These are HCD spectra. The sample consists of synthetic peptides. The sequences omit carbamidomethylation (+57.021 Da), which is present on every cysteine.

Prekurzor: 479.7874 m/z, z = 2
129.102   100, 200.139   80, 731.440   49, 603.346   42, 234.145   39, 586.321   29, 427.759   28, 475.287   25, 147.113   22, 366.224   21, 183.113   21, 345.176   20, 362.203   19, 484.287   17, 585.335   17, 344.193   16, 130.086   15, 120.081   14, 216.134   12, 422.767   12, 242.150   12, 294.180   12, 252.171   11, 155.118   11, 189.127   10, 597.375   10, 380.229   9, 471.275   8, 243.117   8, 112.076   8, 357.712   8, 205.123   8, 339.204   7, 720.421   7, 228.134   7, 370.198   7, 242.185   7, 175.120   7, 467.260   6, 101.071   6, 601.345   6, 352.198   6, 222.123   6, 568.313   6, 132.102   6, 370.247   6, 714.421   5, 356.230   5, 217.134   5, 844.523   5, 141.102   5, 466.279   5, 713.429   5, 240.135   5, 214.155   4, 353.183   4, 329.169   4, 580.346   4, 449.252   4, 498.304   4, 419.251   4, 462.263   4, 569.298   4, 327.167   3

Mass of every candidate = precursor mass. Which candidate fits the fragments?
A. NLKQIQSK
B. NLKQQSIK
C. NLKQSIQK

A, namely NLKQIQSK. Match counts for b and y ions: 13 for A, 10 for B and 10 for C.

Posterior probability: 99%
Fragment assignments:
129.102: y1-H2O
200.139: a2
731.440: y6
603.346: y5
234.145: y2
586.321: y5-NH3
475.287: y4
147.113: y1
366.224: y6^2
345.176: y3-NH3
362.203: y3
484.287: b4
585.335: y5-H2O
344.193: y3-H2O
130.086: y1-NH3
216.134: y2-H2O
422.767: y7^2
242.150: internal-QI
597.375: b5
471.275: precursor-NH3^2
357.712: y6-NH3^2
339.204: b3-NH3
228.134: b2
242.185: internal-LK
467.260: b4-NH3
101.071: imm(Q)
370.247: internal-LKQ
714.421: y6-NH3
356.230: b3
844.523: y7
466.279: b4-H2O
713.429: y6-H2O
214.155: internal-QI-CO
580.346: b5-NH3
498.304: internal-KQIQ